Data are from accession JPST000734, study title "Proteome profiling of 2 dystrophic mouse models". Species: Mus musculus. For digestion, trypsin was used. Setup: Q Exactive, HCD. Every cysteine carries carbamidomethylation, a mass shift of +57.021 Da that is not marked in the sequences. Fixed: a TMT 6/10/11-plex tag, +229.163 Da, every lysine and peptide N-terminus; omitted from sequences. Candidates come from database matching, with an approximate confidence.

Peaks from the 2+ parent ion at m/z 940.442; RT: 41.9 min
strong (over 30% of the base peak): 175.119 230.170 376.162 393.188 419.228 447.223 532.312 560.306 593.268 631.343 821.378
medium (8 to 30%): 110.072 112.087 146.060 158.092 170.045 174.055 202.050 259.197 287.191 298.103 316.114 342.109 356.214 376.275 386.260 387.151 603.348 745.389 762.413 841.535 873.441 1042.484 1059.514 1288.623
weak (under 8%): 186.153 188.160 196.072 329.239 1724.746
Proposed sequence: GCLANQADLDAEW[Dioxidation]R - 90%
Elemental formula: C75[13C]4H123N22[15N]O28S
Calculated monoisotopic mass: 1878.8733 Da
Observed mass: 1878.869 Da
Peak annotations: y4 at 593.268; whole tag at 230.170; y2-NH3 at 376.162; b2 at 447.223; y2 at 393.188; b3 at 560.306; a2 at 419.228; b4 at 631.343; y1 at 175.119; y6 at 821.378; a3 at 532.312; b1 at 287.191; b8 at 1059.514; b6 at 873.441; y1-NH3 at 158.092; b5 at 745.389; internal-DAE-H2O at 298.103; a4 at 603.348; a1 at 259.197; Imm-R-NH3 at 112.087; b8-NH3 at 1042.484; internal-DAE at 316.114